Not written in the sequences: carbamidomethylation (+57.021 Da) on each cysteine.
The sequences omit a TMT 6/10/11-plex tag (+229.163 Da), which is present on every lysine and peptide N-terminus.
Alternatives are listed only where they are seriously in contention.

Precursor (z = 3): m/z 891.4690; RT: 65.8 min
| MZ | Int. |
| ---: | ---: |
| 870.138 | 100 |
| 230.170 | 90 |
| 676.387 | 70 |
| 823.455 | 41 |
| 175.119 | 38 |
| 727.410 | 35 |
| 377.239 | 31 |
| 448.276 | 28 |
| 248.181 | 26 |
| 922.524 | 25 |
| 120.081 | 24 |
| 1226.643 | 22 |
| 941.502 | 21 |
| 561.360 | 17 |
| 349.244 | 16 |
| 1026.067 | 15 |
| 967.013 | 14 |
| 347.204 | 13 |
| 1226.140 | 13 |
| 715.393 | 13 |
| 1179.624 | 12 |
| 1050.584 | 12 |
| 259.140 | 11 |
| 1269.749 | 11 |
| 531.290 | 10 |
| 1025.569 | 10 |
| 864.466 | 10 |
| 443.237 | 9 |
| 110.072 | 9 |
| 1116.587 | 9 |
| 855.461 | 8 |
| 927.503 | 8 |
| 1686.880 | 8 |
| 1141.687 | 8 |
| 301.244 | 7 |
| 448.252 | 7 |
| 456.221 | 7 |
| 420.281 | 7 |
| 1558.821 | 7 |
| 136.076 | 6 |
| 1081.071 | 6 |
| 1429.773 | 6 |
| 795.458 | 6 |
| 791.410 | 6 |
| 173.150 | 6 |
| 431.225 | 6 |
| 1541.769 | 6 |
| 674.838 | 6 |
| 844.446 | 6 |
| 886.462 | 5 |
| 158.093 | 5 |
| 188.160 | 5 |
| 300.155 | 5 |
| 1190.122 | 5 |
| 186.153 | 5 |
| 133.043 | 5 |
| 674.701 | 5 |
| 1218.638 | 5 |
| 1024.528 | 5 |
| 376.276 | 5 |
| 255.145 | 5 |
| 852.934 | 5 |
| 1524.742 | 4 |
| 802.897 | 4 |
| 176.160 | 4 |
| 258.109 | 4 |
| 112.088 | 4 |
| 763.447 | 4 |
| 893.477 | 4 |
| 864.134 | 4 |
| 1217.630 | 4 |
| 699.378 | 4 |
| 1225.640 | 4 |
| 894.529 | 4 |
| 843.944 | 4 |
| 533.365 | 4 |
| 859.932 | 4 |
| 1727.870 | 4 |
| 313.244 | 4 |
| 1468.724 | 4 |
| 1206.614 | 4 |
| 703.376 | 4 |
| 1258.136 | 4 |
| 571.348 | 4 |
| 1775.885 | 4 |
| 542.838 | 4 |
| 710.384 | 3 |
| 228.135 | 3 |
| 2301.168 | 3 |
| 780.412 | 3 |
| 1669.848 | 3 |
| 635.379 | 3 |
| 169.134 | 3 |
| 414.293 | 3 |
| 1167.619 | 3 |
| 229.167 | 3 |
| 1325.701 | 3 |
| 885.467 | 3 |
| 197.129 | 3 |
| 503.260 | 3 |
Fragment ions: y1 at 175.119; y3 at 347.204; y4 at 448.252; y7 at 791.410; b1 at 377.239; b2 at 448.276; b3 at 561.360; b4 at 676.387; b5 at 823.455; b6 at 922.524; b7 at 1050.584; b8 at 1179.624; b12 at 1524.742; b13++ at 941.502; y1-NH3 at 158.093; y2-NH3 at 259.140; y4-NH3 at 431.225; y5-CH4SO at 531.290; y7-CH4SO at 727.410; y9-CH4SO at 1141.687; y11-CH4SO at 1269.749; y12-CH4SO at 1429.773; y13-CH4SO at 1558.821; y14-CH4SO at 1686.880; b18-H2O++ at 1190.122; a1 at 349.244; a2 at 420.281; a3 at 533.365; a5 at 795.458; a6 at 894.529; prec-CH4SO+++ at 870.138; prec-H2O+++ at 885.467; internal ALD at 300.155; immonium R-NH3 at 112.088; immonium F at 120.081; immonium C(cam) at 133.043; intact tag at 230.170
Call: FALDFVQECGAGKPVM[Oxidation]TATR, very strong, 99%
Modified residues: oxidation on M16
Elemental formula: C112[13C]8H192N28[15N]2O34S2
Error: -0.6 ppm
Matched intensity: 65%
Bond coverage: 13 of 19
Residues the ladder does not order: C9-G12, P14-M16, A18-T19

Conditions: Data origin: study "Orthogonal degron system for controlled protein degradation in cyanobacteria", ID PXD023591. Material from Synechococcus elongatus PCC 7942 = FACHB-805 was analysed. Sample conditions: strain: PCC 7942; method: TMT labelling, nanoLC-MS/MS Q Exactive HF-X, HCD DDA; mixed conditions: uninduced, 2 h induced, 4 h induced degron system (3 replicates each). Proteolytic enzyme: trypsin.